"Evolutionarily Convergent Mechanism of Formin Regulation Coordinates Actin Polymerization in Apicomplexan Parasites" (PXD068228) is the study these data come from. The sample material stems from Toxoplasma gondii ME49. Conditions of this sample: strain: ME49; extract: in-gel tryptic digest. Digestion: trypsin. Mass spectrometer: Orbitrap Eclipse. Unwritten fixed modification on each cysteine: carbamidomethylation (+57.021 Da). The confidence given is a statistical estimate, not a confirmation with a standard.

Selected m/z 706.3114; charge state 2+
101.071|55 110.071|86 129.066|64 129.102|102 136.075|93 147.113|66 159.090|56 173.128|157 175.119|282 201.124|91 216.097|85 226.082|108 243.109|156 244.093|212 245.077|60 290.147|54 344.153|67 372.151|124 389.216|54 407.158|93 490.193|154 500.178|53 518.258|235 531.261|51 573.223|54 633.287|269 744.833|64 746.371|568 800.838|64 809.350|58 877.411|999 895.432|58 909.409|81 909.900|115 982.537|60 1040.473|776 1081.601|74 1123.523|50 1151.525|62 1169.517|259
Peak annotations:
175.119 y1 +R
290.147 y2 +D
389.216 y3 +V
518.258 y4 +E
633.287 y5 +D
746.371 y6 +L
877.411 y7 +M
1040.473 y8 +Y
1169.517 y9 +E
129.066 b2 +GA
243.109 b3 +N
372.151 b4 +E
226.082 b3-NH3
101.071 a2
216.097 internal-NE-CO
244.093 internal-NE
245.077 internal-DE
407.158 internal-NEY
136.075 imm(Y)
Assignment: GANEYMLDEVDR [very high]
Modifications: none; Formula: C58H90N16O23S; Calculated mass: 1410.6085 Da; Error: -0.2 ppm; Intensity explained: 74%; Bond coverage: 10 of 11; Species: Toxoplasma gondii; Residues the ladder does not order: G1-A2